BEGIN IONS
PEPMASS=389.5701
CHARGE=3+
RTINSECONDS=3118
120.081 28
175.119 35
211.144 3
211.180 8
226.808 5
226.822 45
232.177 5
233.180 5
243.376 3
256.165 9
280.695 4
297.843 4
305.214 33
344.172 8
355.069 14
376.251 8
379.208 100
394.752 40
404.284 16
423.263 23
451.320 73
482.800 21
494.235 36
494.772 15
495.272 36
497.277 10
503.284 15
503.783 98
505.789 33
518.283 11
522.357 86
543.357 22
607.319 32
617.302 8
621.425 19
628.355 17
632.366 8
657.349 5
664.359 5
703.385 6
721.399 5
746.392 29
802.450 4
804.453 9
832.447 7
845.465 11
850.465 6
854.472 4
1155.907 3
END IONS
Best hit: (tmtpro)-VRIDGFR (very strong)
Modified residues: a TMTpro tag on the N-terminus | Formula: C46[13C]7H88N14[15N]2O13 | Monoisotopic mass: 1165.6892 Da | Error: -0.7 ppm | Matched intensity: 39% | Backbone bonds with an ion: 6 of 6 | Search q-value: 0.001 | Precursor neutral mass: 1165.688 Da
Ion assignments: y1 +R = 175.119, y3 +GF = 379.208, y4 +D = 494.235, y5 +I = 607.319, b1 +(tmtpro)-V = 404.284, b2 2+ +R = 280.695, b4 2+ +ID = 394.752, b5 2+ +G = 423.263, y6-NH3 = 746.392, b2-NH3 = 543.357, Imm-F = 120.081, tag ion = 305.214

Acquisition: Peptides were produced with trypsin as the protease. MS instrument: Orbitrap Fusion Lumos.